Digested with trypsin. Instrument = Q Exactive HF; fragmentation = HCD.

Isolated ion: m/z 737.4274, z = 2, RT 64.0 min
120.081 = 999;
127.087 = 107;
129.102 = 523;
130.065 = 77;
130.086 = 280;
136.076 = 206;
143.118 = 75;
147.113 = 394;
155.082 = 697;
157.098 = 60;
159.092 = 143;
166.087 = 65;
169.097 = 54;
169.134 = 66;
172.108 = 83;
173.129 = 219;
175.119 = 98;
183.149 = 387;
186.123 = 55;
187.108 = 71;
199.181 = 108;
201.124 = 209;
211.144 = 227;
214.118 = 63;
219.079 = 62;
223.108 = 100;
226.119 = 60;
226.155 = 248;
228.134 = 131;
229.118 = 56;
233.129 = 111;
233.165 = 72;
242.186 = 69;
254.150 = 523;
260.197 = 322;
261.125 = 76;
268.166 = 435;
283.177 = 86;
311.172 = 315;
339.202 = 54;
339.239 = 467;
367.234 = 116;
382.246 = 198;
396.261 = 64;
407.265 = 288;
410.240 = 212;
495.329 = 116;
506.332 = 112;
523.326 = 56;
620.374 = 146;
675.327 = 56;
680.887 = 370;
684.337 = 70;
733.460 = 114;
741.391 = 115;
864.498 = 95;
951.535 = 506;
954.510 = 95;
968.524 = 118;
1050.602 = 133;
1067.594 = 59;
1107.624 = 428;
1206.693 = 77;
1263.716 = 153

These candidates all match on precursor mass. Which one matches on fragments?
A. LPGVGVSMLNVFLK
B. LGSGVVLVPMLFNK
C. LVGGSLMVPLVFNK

A, LPGVGVSMLNVFLK. b and y ions matched: 20 for A, 2 for B and 3 for C.

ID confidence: 99%
Assignments:
ion	m/z
imm F	120.081
PG-CO internal	127.087
y1-H2O	129.102
y1-NH3	130.086
y1	147.113
PG internal	155.082
GV internal	157.098
VS-H2O internal	169.097
a2	183.149
NV-CO internal	186.123
VS internal	187.108
b2	211.144
NV internal	214.118
SM internal	219.079
LN internal	228.134
y2-H2O	242.186
PGV internal	254.150
y2	260.197
b3	268.166
PGVG internal	311.172
a4	339.239
b4	367.234
y3	407.265
PGVGV internal	410.240
a6	495.329
y4	506.332
b6	523.326
y5	620.374
y13^2	680.887
y6	733.460
b8	741.391
y7	864.498
y8	951.535
b10	968.524
y9	1050.602
b11	1067.594
y10	1107.624
y11	1206.693
y12	1263.716